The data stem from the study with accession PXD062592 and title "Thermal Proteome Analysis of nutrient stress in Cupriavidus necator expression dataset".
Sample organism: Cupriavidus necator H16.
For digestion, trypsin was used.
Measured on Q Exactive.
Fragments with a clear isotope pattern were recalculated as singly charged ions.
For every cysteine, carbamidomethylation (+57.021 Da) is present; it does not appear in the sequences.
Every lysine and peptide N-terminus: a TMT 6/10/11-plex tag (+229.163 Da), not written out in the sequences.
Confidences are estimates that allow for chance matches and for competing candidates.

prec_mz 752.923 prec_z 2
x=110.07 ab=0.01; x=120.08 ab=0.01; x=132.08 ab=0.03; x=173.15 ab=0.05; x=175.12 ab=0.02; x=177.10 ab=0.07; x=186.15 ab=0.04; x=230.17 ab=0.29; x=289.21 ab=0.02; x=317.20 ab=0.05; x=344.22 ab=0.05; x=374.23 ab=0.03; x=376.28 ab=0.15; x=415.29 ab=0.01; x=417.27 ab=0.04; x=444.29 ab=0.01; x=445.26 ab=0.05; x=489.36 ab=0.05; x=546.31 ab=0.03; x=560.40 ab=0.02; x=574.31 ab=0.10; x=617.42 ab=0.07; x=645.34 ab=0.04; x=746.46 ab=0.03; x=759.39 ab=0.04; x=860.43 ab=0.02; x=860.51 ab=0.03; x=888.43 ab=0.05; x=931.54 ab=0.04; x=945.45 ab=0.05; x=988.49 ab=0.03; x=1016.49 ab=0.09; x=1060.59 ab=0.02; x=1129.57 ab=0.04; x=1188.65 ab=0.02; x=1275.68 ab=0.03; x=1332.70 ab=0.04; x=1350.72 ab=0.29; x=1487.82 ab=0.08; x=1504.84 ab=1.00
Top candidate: SGAEANEGAIK
Conf.: very high, 99%
Lower-ranked matches: none close
Mods: only the fixed ones | Chemical formula: C58[13C]8H111N15[15N]2O22 | Calculated mass: 1503.8299 Da | Explained intensity: 76% | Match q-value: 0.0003 | Protein match: Acetylornithine aminotransferase (argD, Q0K7C1) | Protein's organism: Cupriavidus necator | Measured neutral mass: 1503.831 Da | Specificity: one end was not made by the enzyme
Annotated peaks: y1 +K (376.28), y2 +I (489.36), y3 +A (560.40), y4 +G (617.42), y5 +E (746.46), y6 +N (860.51), y7 +A (931.54), y8 +E (1060.59), y10 +GA (1188.65), b1 +S (317.20), b2 +G (374.23), b3 +A (445.26), b4 +E (574.31), b5 +A (645.34), b6 +N (759.39), b7 +E (888.43), b8 +G (945.45), b9 +A (1016.49), b10 +I (1129.57), a1 (289.21), a3 (417.27), a4 (546.31), a7 (860.43), a9 (988.49), prec (1504.84), tag ion (230.17)